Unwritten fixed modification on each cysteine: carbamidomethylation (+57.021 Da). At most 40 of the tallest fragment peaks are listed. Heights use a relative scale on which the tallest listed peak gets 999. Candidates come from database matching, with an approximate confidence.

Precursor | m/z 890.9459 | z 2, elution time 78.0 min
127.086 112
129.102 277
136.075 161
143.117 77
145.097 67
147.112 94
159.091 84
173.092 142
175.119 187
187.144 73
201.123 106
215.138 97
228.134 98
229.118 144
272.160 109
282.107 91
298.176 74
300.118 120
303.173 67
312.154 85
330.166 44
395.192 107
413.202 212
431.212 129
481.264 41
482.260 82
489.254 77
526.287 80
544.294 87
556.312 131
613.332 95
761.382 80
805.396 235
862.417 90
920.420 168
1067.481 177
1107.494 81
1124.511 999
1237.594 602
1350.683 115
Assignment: IDTTLLGFDNTTWQR
How sure: 0.99
Molecular formula: C79H121N21O26; Share of listed intensity explained: 65%; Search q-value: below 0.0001; Protein match: Ankyrin repeat domain-containing protein (DPMN_010266, A0A9D4N2V2); Position in protein: 32-46; Protein's organism: Dreissena polymorpha; Precursor neutral mass: 1779.877 Da; Order taken from the database: I1-D2, N10-T12
Labelled peaks: 159.091 immonium W; 175.119 y1+; 187.144 int TL-CO; 201.123 a2+; 215.138 int TL; 229.118 b2+; 303.173 y2+; 312.154 b3-H2O+; 330.166 b3+; 413.202 b4-H2O+; 431.212 b4+; 489.254 y3+; 526.287 b5-H2O+; 544.294 b5+; 805.396 y6+; 920.420 y7+; 1067.481 y8+; 1107.494 y9-NH3+; 1124.511 y9+; 1237.594 y10+; 1350.683 y11+

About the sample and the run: The sample is from Dreissena polymorpha. Proteins were subjected to digestion with trypsin. Which instrument? Q Exactive HF.